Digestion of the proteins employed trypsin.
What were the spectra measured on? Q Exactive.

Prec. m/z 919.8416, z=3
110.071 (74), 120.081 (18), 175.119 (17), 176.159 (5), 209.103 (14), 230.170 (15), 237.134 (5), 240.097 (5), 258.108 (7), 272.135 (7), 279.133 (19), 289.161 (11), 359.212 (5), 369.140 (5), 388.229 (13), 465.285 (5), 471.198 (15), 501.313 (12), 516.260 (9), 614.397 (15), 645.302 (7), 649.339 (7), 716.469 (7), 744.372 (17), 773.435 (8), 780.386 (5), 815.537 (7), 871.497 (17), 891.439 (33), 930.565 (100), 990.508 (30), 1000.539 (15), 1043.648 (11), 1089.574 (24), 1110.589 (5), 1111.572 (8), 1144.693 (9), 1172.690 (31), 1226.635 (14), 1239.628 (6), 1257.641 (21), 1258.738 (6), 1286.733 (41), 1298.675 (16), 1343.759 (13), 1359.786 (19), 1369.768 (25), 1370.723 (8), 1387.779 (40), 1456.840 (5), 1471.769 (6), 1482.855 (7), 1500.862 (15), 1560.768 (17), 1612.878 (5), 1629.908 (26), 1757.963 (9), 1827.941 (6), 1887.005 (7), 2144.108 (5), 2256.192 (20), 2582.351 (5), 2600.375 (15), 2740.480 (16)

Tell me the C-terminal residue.
Arginine, R.

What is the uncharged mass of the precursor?
Take the m/z, subtract 1.00728, multiply what remains by 3, and you get 2756.503 Da.

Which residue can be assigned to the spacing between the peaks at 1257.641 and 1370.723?
Here the gap is 113.082, a match for leucine or isoleucine (L/I) with its residue mass of 113.084.

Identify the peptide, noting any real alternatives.
#1 [TMT6plex]-EK[TMT6plex]VDLENTLEQEQELLVNR 99%

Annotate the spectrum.
175.119 y1 | 230.170 intact tag | 240.097 int. EQ-H2O | 258.108 int. EQ | 272.135 y2-NH3 | 289.161 y2 | 359.212 b1 | 388.229 y3 | 501.313 y4 | 614.397 y5 | 716.469 b2 | 815.537 b3 | 871.497 y7 | 930.565 b4 | 1000.539 y8 | 1043.648 b5 | 1110.589 y9-H2O | 1111.572 y9-NH3 | 1144.693 a6 | 1172.690 b6 | 1239.628 y10-H2O | 1257.641 y10 | 1258.738 a7 | 1286.733 b7 | 1359.786 a8 | 1369.768 b8-H2O | 1370.723 y11 | 1387.779 b8 | 1471.769 y12 | 1482.855 b9-H2O | 1500.862 b9 | 1612.878 b10-NH3 | 1629.908 b10 | 1757.963 b11 | 1827.941 y15 | 1887.005 b12 | 2144.108 b14